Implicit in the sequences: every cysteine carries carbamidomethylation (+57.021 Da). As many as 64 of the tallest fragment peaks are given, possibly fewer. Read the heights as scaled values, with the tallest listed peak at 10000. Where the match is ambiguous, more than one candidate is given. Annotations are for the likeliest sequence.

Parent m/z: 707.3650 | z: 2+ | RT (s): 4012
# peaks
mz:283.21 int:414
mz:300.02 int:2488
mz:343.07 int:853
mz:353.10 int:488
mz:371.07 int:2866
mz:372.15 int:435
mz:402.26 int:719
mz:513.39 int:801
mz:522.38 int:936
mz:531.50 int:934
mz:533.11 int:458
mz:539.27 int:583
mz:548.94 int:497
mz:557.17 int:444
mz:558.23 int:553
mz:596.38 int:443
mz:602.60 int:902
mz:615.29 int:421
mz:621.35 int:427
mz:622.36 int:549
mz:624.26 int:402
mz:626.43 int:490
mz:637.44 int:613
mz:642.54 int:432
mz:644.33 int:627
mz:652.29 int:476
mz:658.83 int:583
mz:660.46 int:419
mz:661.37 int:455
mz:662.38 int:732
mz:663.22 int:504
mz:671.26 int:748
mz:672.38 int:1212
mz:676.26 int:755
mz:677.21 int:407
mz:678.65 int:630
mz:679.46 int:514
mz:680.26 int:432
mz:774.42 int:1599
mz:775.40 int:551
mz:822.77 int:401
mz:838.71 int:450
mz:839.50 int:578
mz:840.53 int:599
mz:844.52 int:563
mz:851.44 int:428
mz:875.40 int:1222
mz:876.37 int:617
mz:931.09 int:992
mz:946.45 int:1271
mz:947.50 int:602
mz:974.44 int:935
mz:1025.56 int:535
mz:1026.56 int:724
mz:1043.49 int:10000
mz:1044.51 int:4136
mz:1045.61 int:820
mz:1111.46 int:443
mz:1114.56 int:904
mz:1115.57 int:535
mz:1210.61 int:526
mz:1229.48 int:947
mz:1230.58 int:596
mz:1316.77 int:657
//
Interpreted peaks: 1043.49 y11 | 1044.51 y11 isotope | 371.07 b4 | 300.02 b3 | 774.42 y8 | 946.45 y10 | 875.40 y9 | 1229.48 y13 | 522.38 y11(2+) | 1114.56 y12 | 343.07 a4 | 513.39 y11-H2O(2+) or y5-H2O | 1026.56 y11-NH3 | 402.26 y4 | 876.37 y9 isotope | 947.50 y10 isotope | 1230.58 y13 isotope | 658.83 y14(2+) | 539.27 b6 | 775.40 y8 isotope | 622.36 b7-H2O | 1115.57 y12 isotope | 1025.56 y11-H2O | 1210.61 b13 | 353.10 b4-H2O | 1111.46 b12 | 372.15 b4 isotope | 615.29 y13(2+)
Suggested sequence: PSDAPATATAEVVGK [99%]
Elemental formula: C60H100N16O23
Calculated monoisotopic mass: 1412.7147 Da
Mass error: +0.5 ppm
Explained intensity: 63%
Bonds covered: 10 of 14
Protein match: Trans-sialidase (TCDM_03085, V5DL56)
Taxon: Trypanosoma cruzi
Measured neutral mass: 1412.715 Da
Specificity: one end was not made by the enzyme
Order taken from the database: A8-E11, G14-K15

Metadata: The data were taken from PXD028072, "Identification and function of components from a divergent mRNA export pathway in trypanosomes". Sample organism: Trypanosoma cruzi Dm28c. Sample conditions: strain: Dm28c; treatment: pull-down bait TcSub2. The digest was prepared with trypsin. These spectra were measured on LTQ Orbitrap XL ETD. Fragment masses are of low resolution, good to about 0.5 m/z.